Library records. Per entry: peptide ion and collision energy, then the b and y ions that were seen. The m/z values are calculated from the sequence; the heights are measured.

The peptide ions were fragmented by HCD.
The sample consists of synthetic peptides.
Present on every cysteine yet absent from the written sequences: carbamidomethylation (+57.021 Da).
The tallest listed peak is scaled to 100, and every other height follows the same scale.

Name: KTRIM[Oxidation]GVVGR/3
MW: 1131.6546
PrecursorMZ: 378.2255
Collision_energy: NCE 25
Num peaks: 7
175.1190 2 y1
232.1404 4 y2
331.2088 13 y3
430.2773 2 y4
452.2633 9 y8²⁺
487.2987 7 y5
502.7871 100 y9²⁺

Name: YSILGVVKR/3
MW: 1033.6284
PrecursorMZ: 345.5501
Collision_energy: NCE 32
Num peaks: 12
175.1190 36 y1
201.6448 2 y3²⁺
251.1026 3 b2
251.1790 4 y4²⁺
279.6897 13 y5²⁺
303.2139 13 y2
336.2318 17 y6²⁺
402.2823 30 y3
436.2898 1 y8²⁺
501.3507 13 y4
558.3722 100 y5
671.4563 81 y6

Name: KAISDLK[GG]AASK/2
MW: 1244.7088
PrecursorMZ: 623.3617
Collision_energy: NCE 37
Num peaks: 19
147.1128 27 y1
200.1394 29 b2
234.1448 42 y2
305.1819 27 y3
313.2234 25 b3
376.2191 48 y4
400.2554 6 b4
515.2824 13 b5
618.3569 35 y5
628.3665 17 b6
731.4410 40 y6
846.4680 23 y7
870.5043 8 b7
933.5000 100 y8
941.5414 4 b8
1012.5786 8 b9
1046.5841 63 y9
1099.6106 8 b10
1117.6212 58 y10

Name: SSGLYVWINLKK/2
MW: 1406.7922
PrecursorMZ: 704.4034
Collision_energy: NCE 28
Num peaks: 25
147.1128 14 y1
175.0713 10 b2
232.0928 48 b3
275.2078 13 y2
345.1768 46 b4
388.2918 6 y3
450.7869 1 y7²⁺
502.3347 24 y4
508.2402 30 b5
532.3186 20 y8²⁺
588.8606 12 y9²⁺
607.3086 18 b6
615.4188 28 y5
617.3713 44 y10²⁺
660.8873 14 y11²⁺
793.3879 7 b7
801.4981 100 y6
900.5665 80 y7
906.4720 4 b8
1020.5149 2 b9
1063.6299 89 y8
1133.5990 4 b10
1176.7140 4 y9
1233.7354 10 y10
1261.6940 1 b11

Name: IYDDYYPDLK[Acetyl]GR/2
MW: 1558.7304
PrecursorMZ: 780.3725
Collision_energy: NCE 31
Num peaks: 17
175.1190 3 y1
232.1404 4 y2
277.1547 10 b2
364.2085 2 y6²⁺
392.1816 5 b3
402.2459 4 y3
445.7402 1 y7²⁺
507.2086 9 b4
515.3300 21 y4
630.3569 4 y5
670.2719 4 b5
727.4097 100 y6
890.4730 40 y7
1053.5364 20 y8
1168.5634 14 y9
1283.5902 35 y10
1446.6536 7 y11

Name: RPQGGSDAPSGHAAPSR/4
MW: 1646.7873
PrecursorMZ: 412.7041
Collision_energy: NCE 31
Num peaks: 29
175.1190 10 y1
180.1055 3 y3²⁺
191.6135 4 b3²⁺
220.1242 1 b4²⁺
248.6350 3 b5²⁺
254.1611 37 b2
293.8192 21 y9³⁺
319.6721 19 y6²⁺
348.1828 13 y7²⁺
349.6645 5 b7²⁺
359.2037 26 y3
382.2197 10 b3
385.1830 2 b8²⁺
391.6988 26 y8²⁺
430.2408 25 y4
439.2412 7 b4
440.2252 100 y9²⁺
475.7438 17 y10²⁺
496.2627 13 b5
501.2780 40 y5
533.2573 5 y11²⁺
576.7733 2 y12²⁺
583.2947 8 b6
638.3369 7 y6
695.3583 10 y7
698.3217 53 b7
769.3588 7 b8
782.3904 14 y8
879.4431 6 y9

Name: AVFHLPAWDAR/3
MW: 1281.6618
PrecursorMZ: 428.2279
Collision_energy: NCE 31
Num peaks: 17
171.1128 15 b2
175.1190 17 y1
246.1561 95 y2
333.1921 2 b6²⁺
358.1797 6 y6²⁺
361.1830 46 y3
455.2401 24 b4
483.2512 5 y8²⁺
547.2623 40 y4
556.7855 4 y9²⁺
568.3242 41 b5
618.2994 21 y5
665.3770 5 b6
715.3522 100 y6
736.4141 11 b7
828.4363 32 y7
965.4952 1 y8

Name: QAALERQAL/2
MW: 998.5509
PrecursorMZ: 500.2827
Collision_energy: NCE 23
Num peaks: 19
132.1019 36 y1
200.1030 39 b2
203.1390 20 y2
271.1401 25 b3
331.1976 4 y3
335.1876 8 b6²⁺
365.2163 20 y6²⁺
384.2242 7 b4
399.2169 6 b7²⁺
400.7349 13 y7²⁺
434.7354 37 b8²⁺
487.2987 45 y4
513.2667 3 b5
616.3413 100 y5
669.3679 14 b6
729.4254 50 y6
797.4265 5 b7
800.4625 97 y7
871.4996 17 y8

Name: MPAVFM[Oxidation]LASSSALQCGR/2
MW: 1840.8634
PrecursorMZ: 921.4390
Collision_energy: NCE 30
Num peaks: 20
175.1190 6 y1
229.1005 21 b2
300.1376 85 b3
392.1711 6 y3
399.2061 41 b4
520.2296 21 y4
546.2745 11 b5
633.3137 9 y5
693.3099 9 b6
704.3508 9 y6
791.3829 17 y7
806.3939 10 b7
855.9188 19 y16²⁺
877.4310 6 b8
878.4149 38 y8
965.4469 85 y9
1036.4840 100 y10
1149.5681 54 y11
1296.6035 20 y12
1443.6719 33 y13

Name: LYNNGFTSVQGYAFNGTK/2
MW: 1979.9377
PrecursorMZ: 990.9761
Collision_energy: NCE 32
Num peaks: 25
147.1128 13 y1
248.1605 9 y2
277.1547 38 b2
305.1819 36 y3
391.1976 17 b3
419.2249 62 y4
493.2405 4 y9²⁺
505.2405 6 b4
566.2933 67 y5
637.3304 75 y6
709.3304 2 b6
710.3488 2 y13²⁺
800.3937 24 y7
810.3781 2 b7
857.4152 100 y8
934.4341 3 y17²⁺
985.4738 60 y9
996.4785 2 b9
1084.5422 35 y10
1171.5742 64 y11
1272.6219 74 y12
1419.6903 19 y13
1476.7118 22 y14
1590.7546 9 y15
1704.7976 5 y16

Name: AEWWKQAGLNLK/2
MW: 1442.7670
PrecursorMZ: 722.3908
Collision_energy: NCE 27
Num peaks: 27
147.1128 14 y1
201.0870 13 b2
260.1969 14 y2
374.2398 15 y3
387.1663 48 b3
436.2716 4 y8²⁺
487.3239 5 y4
529.3113 21 y9²⁺
535.7745 2 b9²⁺
544.3453 21 y5
573.2456 15 b4
592.7960 7 b10²⁺
615.3824 29 y6
622.3510 100 y10²⁺
649.3380 7 b11²⁺
686.8723 15 y11²⁺
701.3406 5 b5
743.4410 51 y7
829.3992 12 b6
871.5359 57 y8
900.4363 11 b7
957.4577 4 b8
1057.6152 35 y9
1070.5417 8 b9
1184.5847 9 b10
1243.6946 10 y10
1297.6688 7 b11